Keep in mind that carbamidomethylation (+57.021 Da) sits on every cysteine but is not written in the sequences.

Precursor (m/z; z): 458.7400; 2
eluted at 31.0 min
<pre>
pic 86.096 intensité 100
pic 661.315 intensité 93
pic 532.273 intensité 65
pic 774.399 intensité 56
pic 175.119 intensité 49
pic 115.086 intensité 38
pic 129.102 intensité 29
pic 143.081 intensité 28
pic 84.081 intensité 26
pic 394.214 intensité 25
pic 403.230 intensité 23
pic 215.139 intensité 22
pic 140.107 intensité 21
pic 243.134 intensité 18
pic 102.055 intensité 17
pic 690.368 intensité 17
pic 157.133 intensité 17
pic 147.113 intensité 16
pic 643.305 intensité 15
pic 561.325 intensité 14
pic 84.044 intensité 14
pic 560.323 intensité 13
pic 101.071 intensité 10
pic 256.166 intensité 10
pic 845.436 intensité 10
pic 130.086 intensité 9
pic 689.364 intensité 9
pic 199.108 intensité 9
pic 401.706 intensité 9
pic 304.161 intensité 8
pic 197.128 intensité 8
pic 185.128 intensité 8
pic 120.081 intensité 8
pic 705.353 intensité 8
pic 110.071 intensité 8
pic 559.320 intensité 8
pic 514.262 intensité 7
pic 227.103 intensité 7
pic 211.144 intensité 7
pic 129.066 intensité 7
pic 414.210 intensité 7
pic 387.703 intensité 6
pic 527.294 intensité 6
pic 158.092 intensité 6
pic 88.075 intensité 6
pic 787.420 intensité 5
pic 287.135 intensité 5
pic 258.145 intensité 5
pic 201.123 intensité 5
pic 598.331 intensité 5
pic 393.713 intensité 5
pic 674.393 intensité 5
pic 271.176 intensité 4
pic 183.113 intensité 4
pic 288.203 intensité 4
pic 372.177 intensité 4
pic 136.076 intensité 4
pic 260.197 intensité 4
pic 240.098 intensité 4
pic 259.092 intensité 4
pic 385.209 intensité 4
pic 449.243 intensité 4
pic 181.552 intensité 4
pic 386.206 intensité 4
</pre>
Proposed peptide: AALEEVER (90%)
Mods: none; Monoisotopic mass: 915.4662 Da; Error: -0.8 ppm; Intensity explained: 64%; Precursor neutral mass: 915.465 Da
Annotated peaks:
| m/z | ion |
|---|---|
| 84.044 | Imm-E-H2O |
| 86.096 | Imm-L/I |
| 102.055 | Imm-E |
| 115.086 | a2 |
| 143.081 | b2 |
| 157.133 | int(AL-CO) |
| 158.092 | y1-NH3 |
| 175.119 | y1 |
| 185.128 | int(AL) |
| 215.139 | int(LE-CO) |
| 243.134 | int(LE) |
| 256.166 | b3 |
| 259.092 | int(EE) |
| 287.135 | y2-NH3 |
| 304.161 | y2 |
| 372.177 | int(LEE) |
| 385.209 | b4 |
| 386.206 | y3-NH3 |
| 387.703 | y6++ |
| 403.230 | y3 |
| 514.262 | y4-H2O |
| 532.273 | y4 |
| 643.305 | y5-H2O |
| 661.315 | y5 |
| 774.399 | y6 |
| 845.436 | y7 |

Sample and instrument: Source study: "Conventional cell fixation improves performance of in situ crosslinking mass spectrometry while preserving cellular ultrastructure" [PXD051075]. The study covers Escherichia coli and Homo sapiens. The sample: strain: A549; material: cells; treatment: 4% formaldehyde fixation; dose: 1 mM labeling reagent; time: 30 min labeling; medium: Ham's F-12K with 10% FBS. The digestion used trypsin. Note that the data were acquired on Orbitrap Eclipse with HCD fragmentation.